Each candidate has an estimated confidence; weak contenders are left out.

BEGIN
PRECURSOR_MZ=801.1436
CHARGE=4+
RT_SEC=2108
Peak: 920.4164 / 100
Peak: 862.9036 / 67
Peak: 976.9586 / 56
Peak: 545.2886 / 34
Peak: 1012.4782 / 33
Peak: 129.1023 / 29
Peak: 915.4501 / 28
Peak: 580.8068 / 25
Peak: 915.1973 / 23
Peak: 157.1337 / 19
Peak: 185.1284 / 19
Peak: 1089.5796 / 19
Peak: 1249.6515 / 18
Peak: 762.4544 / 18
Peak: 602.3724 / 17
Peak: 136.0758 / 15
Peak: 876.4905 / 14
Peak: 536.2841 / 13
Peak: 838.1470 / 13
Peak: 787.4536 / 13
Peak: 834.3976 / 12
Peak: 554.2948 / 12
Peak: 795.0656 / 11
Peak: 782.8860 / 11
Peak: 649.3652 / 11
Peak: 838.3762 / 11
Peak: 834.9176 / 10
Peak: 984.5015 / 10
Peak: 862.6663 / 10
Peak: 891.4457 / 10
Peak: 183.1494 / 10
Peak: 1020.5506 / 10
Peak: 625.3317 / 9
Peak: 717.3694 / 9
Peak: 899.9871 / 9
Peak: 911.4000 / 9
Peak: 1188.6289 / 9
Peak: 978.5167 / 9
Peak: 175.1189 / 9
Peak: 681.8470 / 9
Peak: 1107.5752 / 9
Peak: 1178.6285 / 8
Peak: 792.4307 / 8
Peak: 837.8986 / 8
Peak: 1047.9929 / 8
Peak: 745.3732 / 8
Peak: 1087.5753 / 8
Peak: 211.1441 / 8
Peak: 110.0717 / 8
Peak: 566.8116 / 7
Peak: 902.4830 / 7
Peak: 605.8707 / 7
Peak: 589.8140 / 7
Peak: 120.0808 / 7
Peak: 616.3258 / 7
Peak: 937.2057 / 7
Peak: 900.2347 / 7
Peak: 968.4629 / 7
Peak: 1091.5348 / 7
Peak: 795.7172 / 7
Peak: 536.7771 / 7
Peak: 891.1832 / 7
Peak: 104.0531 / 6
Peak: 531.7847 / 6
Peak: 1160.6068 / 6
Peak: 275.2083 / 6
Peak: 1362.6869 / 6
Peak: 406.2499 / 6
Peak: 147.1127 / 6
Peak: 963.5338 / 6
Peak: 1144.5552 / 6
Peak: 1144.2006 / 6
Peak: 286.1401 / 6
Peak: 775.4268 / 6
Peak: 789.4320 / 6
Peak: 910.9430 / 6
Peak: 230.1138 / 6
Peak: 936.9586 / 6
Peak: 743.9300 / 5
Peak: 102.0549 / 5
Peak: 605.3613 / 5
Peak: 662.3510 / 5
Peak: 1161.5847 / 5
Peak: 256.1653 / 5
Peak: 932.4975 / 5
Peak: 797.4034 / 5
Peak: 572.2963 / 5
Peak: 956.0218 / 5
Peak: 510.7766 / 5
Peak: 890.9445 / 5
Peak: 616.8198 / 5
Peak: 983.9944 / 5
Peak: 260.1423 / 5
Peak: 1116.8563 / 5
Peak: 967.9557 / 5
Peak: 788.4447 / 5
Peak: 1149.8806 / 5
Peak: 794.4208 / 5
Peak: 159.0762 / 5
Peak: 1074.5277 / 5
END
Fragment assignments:
ion	m/z
y17 2+	920.42
y16 2+	862.90
y18 2+	976.96
b11-H2O 2+	545.29
y19 2+	1012.48
y1-H2O	129.10
b12-H2O 2+	580.81
int(AL-CO)	157.13
int(AL)	185.13
b11-H2O	1089.58
b13	1249.65
b7	762.45
y5	602.37
b8	876.49
b5	536.28
y7	787.45
y15 2+	834.40
b11 2+	554.29
y14 2+	782.89
b6	649.37
b10	1020.55
b13 2+	625.33
y13 2+	717.37
y17-H2O 2+	911.40
y11	1188.63
y12 2+	681.85
b11	1107.58
b12	1178.63
y20 2+	1047.99
imm H	110.07
y8	902.48
b12 2+	589.81
b13-H2O 2+	616.33
y18-H2O 2+ isotope	968.46
imm M	104.05
b12-H2O	1160.61
y2	275.21
y12	1362.69
y3	406.25
y1	147.11
b9	963.53
b3	286.14
int(SAA)	230.11
b12-NH3	1161.58
int(AAL)	256.17
b10 2+	510.78
b13-NH3 2+	616.82
int(MK)	260.14
y18-H2O 2+	967.96
int(SA)	159.08
Candidate peptides: {"DGIIHLINSGSAALDGCMAC[Propionamide]TGKDGQPVMKK": "85%"}
Modified residues: propionamide on C20
Precursor mass error: +0.1 ppm
Share of listed intensity explained: 65%
Bonds covered: 23 of 30
Protein match: L-fucose isomerase (fucI, B2UN39)
Protein positions: 384-414
Order not fixed by the main ion series: D1-I3, I4-H5, T21-K23, G25-Q26, P27-V28

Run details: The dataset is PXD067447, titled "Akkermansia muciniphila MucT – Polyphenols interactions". Sample species: Akkermansia muciniphila ATCC BAA-835. Cell pellets lysed by sonication in Tris buffer, proteins reduced, alkylated and trypsin digested; peptides analysed by nanoLC-MS/MS on an nLC1000 with an Orbitrap Exploris 480. The sample: strain: MucT (ATCC BAA-835); material: cells; medium: basal medium; treatment: vehicle control; time: 21 h. Enzyme: trypsin. These are HCD spectra acquired on Orbitrap Exploris 480.